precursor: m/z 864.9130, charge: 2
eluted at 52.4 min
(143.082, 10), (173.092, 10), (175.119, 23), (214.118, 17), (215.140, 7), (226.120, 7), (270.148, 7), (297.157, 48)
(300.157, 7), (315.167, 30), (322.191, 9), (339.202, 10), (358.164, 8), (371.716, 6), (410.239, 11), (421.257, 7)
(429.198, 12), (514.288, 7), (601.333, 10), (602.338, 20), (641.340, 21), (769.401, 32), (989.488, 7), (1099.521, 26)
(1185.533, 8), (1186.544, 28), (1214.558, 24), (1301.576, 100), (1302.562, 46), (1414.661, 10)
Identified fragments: 175.119 = y1 | 322.191 = y2 | 421.257 = y3 | 641.340 = y5 | 769.401 = y6 | 1099.521 = y9 | 1301.576 = y11 | 1414.661 = y12 | 143.082 = b2 | 214.118 = b3 | 315.167 = b4 | 297.157 = b4-H2O | 410.239 = b5-H2O | 173.092 = int(AT) | 215.140 = int(TI)
Ranked matches:
1. AAATISDNTDQGYVFR 99%
Theoretical neutral mass: 1727.8115 Da; Mass error: -0.0 ppm; Share of listed intensity explained: 63%; From protein: (Glutamate--ammonia-ligase) adenylyltransferase (Pden_2167, A1B415); Residues: 200-215; Residues whose order the peaks leave open: S6-D7, N8-D10, G12-Y13

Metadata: Sample source (organism): Paracoccus denitrificans PD1222. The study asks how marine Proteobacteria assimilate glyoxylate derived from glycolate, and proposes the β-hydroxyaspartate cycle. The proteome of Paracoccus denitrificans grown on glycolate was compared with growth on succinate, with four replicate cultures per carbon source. Sample conditions: strain: PD1222; material: cells; time: mid-exponential phase; extract: SDS lysate, tryptic peptides (SP3). Digestion of the proteins employed trypsin. Recorded on Q Exactive.